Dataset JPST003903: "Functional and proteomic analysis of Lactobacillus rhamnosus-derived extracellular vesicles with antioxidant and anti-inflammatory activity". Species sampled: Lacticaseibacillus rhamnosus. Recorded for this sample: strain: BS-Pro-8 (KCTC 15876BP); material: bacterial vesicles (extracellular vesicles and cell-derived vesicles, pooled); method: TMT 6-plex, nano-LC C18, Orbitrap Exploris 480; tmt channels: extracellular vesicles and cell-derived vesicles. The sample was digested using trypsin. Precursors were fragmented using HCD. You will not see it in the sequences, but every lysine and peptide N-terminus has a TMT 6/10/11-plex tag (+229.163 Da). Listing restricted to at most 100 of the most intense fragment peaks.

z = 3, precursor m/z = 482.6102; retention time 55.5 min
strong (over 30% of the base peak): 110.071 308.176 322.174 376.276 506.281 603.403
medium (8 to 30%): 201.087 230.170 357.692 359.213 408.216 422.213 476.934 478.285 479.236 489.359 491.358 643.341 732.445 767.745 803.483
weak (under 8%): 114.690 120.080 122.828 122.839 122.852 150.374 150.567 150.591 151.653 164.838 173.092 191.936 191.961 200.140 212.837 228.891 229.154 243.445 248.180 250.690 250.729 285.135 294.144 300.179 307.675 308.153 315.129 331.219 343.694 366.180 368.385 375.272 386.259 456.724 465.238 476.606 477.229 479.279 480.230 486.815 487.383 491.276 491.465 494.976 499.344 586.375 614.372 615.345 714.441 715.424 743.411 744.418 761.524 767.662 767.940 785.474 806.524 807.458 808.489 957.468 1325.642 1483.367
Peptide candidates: {"EFHAENIK": "high"}
Elemental formula: C60[13C]8H106N14[15N]2O18 | Monoisotopic mass: 1444.8080 Da | Mass error: +0.5 ppm | Intensity explained: 69% | Order taken from the database: none
Fragment matches:
110.071 imm H
120.080 imm F
173.092 int. AE-CO
201.087 int. AE
230.170 whole tag
285.135 int. FH
315.129 int. AEN
322.174 b3++
331.219 a1
357.692 b4++
359.213 b1
376.276 y1
422.213 b5++
476.606 parent-H2O+++
476.934 parent-NH3+++
478.285 a2
479.236 b6++
489.359 y2
506.281 b2
586.375 y3-NH3
603.403 y3
615.345 a3
643.341 b3
714.441 y4-H2O
715.424 y4-NH3
732.445 y4
785.474 y5-H2O
803.483 y5
957.468 b6